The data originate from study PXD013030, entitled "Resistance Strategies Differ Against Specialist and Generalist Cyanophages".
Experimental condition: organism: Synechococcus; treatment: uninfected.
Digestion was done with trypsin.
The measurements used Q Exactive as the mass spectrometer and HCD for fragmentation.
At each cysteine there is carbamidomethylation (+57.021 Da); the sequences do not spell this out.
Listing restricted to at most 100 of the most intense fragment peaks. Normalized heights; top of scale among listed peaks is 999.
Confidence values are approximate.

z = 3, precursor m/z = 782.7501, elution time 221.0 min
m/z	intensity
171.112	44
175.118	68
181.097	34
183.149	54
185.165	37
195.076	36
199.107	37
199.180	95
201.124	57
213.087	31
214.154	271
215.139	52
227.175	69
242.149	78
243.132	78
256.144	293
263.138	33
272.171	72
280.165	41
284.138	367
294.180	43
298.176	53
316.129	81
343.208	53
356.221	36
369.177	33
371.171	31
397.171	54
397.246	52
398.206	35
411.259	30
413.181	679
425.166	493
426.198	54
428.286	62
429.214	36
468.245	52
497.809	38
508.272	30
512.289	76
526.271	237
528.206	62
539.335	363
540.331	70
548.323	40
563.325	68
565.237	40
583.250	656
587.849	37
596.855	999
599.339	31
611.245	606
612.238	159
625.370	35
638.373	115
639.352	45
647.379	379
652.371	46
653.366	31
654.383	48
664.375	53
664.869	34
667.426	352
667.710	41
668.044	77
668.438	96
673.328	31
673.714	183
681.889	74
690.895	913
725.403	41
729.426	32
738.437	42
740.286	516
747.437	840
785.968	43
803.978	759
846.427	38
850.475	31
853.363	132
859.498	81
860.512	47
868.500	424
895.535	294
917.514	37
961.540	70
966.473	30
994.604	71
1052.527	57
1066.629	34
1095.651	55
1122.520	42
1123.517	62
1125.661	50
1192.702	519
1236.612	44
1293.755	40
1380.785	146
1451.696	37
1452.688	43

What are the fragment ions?
171.112 int(VA), 175.118 y1+, 181.097 int(TP-H2O), 195.076 b2-H2O+, 199.107 int(TP), 199.180 int(LI-CO), 201.124 int(IS), 213.087 b2+, 215.139 int(EL-CO), 227.175 int(LI), 243.132 int(EL), 256.144 int(PW-CO), 272.171 y2+, 280.165 int(PTV-H2O), 284.138 int(PW), 298.176 int(PTV), 316.129 int(WE), 343.208 y3+, 397.171 a4+, 411.259 int(PTVL), 413.181 int(PWE), 425.166 b4+, 429.214 int(WEL), 497.809 y9++, 528.206 int(DPWE), 583.250 a5+, 587.849 y11-H2O++, 596.855 y11++, 611.245 b5+, 638.373 y12-H2O++, 639.352 int(PWELI), 647.379 y12++, 654.383 int(PTVLDK), 667.426 y6+, 673.714 y18+++, 681.889 y13-H2O++, 690.895 y13++, 738.437 y14-H2O++, 740.286 b6+, 747.437 y14++, 803.978 y15++, 859.498 y16-H2O++, 868.500 y16++, 895.535 y8+, 961.540 y17++, 994.604 y9+, 1095.651 y10+, 1192.702 y11+, 1293.755 y12+, 1380.785 y13+, 1451.696 b13+, 1452.688 b13+ iso1

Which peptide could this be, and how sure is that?
#1 (pyro)-QTDPWELISTPTVLDKPVAPR [99%]